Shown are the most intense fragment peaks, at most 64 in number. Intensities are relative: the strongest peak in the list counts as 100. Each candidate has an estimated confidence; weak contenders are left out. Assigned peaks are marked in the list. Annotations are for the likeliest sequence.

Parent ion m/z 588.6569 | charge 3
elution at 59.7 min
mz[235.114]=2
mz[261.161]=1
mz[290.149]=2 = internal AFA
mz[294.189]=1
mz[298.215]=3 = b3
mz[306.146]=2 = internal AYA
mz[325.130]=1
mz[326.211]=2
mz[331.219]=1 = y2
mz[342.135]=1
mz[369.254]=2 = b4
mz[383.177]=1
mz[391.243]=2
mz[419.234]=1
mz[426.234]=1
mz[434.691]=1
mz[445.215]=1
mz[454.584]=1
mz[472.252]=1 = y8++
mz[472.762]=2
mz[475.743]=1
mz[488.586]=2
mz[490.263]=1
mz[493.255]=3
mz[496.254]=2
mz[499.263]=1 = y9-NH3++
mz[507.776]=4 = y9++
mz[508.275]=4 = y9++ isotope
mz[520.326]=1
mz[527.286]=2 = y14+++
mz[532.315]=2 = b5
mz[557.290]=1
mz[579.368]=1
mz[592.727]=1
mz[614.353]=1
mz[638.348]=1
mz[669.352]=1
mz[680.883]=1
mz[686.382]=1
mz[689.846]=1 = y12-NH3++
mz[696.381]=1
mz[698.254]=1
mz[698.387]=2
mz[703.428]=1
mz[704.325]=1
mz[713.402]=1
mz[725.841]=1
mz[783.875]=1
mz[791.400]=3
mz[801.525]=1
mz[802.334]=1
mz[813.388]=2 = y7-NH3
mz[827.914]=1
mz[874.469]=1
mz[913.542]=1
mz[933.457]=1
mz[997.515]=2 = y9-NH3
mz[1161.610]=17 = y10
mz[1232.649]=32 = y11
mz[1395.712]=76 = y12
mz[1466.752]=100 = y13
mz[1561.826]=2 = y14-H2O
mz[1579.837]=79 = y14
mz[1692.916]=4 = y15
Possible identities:
1. ALLAYAFALAGNQERR (prob. 99%)
Modified residues: none
Molecular formula: C79H126N24O22
Monoisotopic mass: 1762.9479 Da
Error: +0.6 ppm
Share of listed intensity explained: 85%
Order not shown by the fragments: L9-E14

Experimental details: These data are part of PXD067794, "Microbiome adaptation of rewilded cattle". Taxonomy: Bos taurus. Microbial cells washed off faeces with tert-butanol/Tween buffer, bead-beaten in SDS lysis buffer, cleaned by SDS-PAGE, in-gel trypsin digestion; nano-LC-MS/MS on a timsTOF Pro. Sample details: material: feces; setting: rewilded free-ranging herd, forest and coastal foraging; extract: microbial cell protein, in-gel tryptic digest. The peptides result from digestion with trypsin. Acquisition instrument: timsTOF Pro.